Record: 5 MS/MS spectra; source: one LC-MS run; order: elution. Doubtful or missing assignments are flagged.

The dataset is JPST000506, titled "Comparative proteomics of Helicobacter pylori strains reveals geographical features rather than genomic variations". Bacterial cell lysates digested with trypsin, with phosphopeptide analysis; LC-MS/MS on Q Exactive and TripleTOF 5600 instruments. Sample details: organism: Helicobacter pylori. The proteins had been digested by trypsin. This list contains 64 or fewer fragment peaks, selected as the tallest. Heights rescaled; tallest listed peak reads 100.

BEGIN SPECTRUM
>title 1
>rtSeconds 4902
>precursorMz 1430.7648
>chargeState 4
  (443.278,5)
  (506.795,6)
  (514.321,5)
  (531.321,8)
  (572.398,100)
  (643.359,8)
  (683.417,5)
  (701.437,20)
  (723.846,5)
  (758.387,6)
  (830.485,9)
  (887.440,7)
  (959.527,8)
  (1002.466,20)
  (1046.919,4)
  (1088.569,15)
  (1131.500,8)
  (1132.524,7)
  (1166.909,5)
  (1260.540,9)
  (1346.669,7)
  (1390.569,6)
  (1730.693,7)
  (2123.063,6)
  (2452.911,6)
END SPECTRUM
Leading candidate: unidentified
Precursor neutral mass: 5719.030 Da

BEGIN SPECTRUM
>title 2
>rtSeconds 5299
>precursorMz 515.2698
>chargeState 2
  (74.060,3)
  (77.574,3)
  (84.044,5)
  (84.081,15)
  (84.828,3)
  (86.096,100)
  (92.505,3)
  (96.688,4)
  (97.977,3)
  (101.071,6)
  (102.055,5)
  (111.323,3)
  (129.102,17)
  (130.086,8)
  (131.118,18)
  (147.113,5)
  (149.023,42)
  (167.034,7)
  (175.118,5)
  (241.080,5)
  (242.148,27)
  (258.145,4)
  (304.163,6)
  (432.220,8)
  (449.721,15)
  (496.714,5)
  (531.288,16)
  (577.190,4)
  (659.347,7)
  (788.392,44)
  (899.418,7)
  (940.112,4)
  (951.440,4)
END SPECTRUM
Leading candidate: IQEQVQER (98%)
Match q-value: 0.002
Precursor neutral mass: 1028.525 Da
Peak labels:
- E-H2O immonium, 84.044
- L/I immonium, 86.096
- Q immonium, 101.071
- E immonium, 102.055
- y(1), 175.118
- b(2), 242.148
- y(2), 304.163
- y(3), 432.220
- y(7)-H2O++, 449.721
- y(4), 531.288
- y(5), 659.347
- y(6), 788.392
- y(7)-NH3, 899.418

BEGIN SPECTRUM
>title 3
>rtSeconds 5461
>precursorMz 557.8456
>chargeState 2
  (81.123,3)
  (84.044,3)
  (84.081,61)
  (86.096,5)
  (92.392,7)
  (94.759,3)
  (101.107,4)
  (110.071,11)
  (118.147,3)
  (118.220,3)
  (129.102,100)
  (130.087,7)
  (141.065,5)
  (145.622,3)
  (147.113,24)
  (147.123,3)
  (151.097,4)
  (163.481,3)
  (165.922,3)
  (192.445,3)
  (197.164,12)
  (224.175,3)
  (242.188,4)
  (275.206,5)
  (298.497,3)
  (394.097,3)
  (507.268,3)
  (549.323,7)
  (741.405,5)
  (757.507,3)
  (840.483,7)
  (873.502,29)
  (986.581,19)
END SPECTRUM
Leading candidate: KLLEQEVKK (90%)
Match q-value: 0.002
Precursor neutral mass: 1113.677 Da
Peak labels:
- E-H2O immonium, 84.044
- K-NH3 immonium, 84.081
- L/I immonium, 86.096
- a(1), 101.107
- y(1)-H2O, 129.102
- y(1)-NH3, 130.087
- y(1), 147.113
- b(2)-H2O, 224.175
- b(2), 242.188
- y(2), 275.206
- precursor-NH3++, 549.323
- b(6), 741.405
- b(7), 840.483
- y(7), 873.502
- y(8), 986.581

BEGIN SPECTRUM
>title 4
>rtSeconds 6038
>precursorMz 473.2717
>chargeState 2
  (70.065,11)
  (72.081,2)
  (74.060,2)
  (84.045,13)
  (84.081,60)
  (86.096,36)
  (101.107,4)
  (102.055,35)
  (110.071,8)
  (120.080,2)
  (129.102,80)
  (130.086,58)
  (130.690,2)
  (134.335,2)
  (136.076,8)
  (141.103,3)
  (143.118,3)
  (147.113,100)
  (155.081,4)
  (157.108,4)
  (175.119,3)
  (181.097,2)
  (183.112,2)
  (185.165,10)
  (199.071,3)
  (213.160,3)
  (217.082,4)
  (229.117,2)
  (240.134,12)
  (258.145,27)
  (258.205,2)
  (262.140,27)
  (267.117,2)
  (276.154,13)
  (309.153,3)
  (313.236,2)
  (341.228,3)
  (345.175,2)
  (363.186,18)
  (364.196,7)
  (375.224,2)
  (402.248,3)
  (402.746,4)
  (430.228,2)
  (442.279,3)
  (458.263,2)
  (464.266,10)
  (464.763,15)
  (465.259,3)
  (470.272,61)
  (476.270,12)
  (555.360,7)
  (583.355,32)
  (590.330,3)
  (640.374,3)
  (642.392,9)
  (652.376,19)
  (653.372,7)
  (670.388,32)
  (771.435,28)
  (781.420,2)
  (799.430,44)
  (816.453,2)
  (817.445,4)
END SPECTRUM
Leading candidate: RAIEISEK (90%)
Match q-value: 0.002
Precursor neutral mass: 944.529 Da
Peak labels:
- E-H2O immonium, 84.045
- K-NH3 immonium, 84.081
- L/I immonium, 86.096
- K immonium, 101.107
- E immonium, 102.055
- y(1)-H2O, 129.102
- y(1)-NH3, 130.086
- y(1), 147.113
- SE-H2O internal, 199.071
- SE internal, 217.082
- y(2)-H2O, 258.145
- y(2), 276.154
- a(3), 313.236
- b(3), 341.228
- y(3)-H2O, 345.175
- y(3), 363.186
- a(4), 442.279
- y(4)-H2O, 458.263
- precursor-H2O++, 464.266
- precursor-NH3++, 464.763
- b(4), 470.272
- y(4), 476.270
- a(5), 555.360
- b(5), 583.355
- a(6), 642.392
- b(6)-H2O, 652.376
- b(6), 670.388
- a(7), 771.435
- b(7)-H2O, 781.420
- b(7), 799.430

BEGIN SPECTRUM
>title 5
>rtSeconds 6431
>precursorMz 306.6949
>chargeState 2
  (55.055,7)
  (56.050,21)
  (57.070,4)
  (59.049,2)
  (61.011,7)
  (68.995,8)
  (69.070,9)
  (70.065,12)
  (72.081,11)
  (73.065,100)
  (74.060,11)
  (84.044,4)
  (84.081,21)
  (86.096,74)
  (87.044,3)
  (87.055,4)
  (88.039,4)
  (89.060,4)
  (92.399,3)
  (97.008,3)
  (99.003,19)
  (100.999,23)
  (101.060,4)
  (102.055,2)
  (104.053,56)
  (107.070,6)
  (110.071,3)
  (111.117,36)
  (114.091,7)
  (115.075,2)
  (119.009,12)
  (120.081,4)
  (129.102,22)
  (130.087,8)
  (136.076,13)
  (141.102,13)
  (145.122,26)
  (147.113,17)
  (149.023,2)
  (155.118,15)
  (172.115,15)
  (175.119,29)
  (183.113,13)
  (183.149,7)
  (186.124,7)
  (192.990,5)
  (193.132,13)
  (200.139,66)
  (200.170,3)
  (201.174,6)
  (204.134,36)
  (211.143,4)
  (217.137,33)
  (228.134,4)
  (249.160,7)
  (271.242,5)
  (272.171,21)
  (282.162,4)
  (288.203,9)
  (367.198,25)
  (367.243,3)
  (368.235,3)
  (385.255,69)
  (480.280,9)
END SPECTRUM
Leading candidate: no confident match
Precursor neutral mass: 611.375 Da